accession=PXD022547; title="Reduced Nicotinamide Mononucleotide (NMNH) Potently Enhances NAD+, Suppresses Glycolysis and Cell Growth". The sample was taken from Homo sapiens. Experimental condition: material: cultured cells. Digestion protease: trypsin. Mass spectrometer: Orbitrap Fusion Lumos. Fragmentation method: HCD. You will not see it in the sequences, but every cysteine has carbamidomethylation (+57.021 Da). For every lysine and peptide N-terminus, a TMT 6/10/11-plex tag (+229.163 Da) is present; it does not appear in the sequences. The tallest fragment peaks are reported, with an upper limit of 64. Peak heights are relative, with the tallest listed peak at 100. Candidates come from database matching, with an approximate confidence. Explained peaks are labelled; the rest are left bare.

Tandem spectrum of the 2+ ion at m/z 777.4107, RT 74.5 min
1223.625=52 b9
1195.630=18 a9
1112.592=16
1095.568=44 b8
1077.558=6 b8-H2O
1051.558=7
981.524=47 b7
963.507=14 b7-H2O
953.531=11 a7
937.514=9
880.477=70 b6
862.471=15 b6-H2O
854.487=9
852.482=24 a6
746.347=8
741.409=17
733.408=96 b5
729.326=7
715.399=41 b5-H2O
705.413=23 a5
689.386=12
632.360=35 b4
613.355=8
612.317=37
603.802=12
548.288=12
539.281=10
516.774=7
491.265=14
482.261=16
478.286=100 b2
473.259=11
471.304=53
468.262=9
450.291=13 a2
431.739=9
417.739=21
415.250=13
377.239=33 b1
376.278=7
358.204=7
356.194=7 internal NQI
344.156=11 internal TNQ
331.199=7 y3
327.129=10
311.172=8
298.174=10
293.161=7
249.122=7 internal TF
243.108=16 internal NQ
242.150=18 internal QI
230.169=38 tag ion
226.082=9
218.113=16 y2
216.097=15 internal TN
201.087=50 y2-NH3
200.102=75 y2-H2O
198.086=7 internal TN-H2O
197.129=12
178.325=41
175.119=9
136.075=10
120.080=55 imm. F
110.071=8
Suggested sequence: FTPGTFTNQIQA (99%)
Modifications: only the fixed ones; Precursor error: -1.3 ppm; Matched intensity: 68%; Backbone bonds with an ion: 9 of 11; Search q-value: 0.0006